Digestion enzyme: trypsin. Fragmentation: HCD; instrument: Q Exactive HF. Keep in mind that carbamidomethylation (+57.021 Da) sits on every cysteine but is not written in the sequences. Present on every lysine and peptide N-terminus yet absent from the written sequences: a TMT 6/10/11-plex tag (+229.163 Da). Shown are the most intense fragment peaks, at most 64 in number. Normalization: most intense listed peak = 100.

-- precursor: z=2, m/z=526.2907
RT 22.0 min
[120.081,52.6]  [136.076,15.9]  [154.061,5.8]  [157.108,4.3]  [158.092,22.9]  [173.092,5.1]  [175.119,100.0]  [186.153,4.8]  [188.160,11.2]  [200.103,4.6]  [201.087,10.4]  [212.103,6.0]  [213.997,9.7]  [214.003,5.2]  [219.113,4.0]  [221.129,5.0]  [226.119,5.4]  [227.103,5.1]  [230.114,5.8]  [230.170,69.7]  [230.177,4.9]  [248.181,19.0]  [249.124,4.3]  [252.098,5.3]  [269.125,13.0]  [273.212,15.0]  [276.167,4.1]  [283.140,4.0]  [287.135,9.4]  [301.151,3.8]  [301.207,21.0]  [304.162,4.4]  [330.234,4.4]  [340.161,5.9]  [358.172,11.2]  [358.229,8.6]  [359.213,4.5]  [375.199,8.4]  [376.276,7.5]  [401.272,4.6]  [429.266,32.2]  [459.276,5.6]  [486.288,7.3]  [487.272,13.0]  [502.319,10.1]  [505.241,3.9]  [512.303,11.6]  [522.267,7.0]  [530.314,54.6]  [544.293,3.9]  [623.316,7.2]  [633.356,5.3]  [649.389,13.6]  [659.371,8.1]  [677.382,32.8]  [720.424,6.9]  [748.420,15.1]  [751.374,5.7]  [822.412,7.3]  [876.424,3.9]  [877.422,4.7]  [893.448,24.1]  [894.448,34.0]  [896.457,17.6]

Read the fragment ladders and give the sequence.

The precursor appears at m/z 526.2907 with charge 2+; its neutral mass is 1050.567 Da.

y ions: C-terminus first, starting mass water plus a proton (19.018):
y1 175.119: +156.101 = R
y2 304.162: +129.043 = E
y3 375.199: +71.037 = A
y4 522.267: +147.068 = F
y5 623.316: +101.049 = T
y6 751.374: +128.058 = Q
Gap from the last y ion to MH+: 300.20 = A with the terminal +229.16

b ladder as read from the N-terminus, with a proton (1.007) as the base:
b1 301.207: +300.200 = A with the terminal +229.16
b2 429.266: +128.059 = Q
b3 530.314: +101.048 = T
b4 677.382: +147.068 = F
b5 748.420: +71.038 = A
Step from the last b ion to MH+ less water: 285.14 = tentatively E + R, or V + W, order unknown

So the match is AQTFAER, and its mass works out to 1050.566 Da.

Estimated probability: 99%
Matched peaks: 175.119 y1, 230.170 tag ion, 530.314 b3, 120.081 imm. F, 677.382 b4, 429.266 b2, 158.092 y1-NH3, 301.207 b1, 748.420 b5, 273.212 a1, 649.389 a4, 512.303 b3-H2O, 358.172 y3-NH3, 201.087 internal AE, 502.319 a3, 287.135 y2-NH3, 375.199 y3, 659.371 b4-H2O, 623.316 y5, 522.267 y4, 720.424 a5, 212.103 internal QT-H2O, 230.114 internal QT, 751.374 y6, 173.092 internal AE-CO, 221.129 internal TF-CO, 401.272 a2, 304.162 y2, 249.124 internal TF, 157.108 y1-H2O, 219.113 internal FA, 505.241 y4-NH3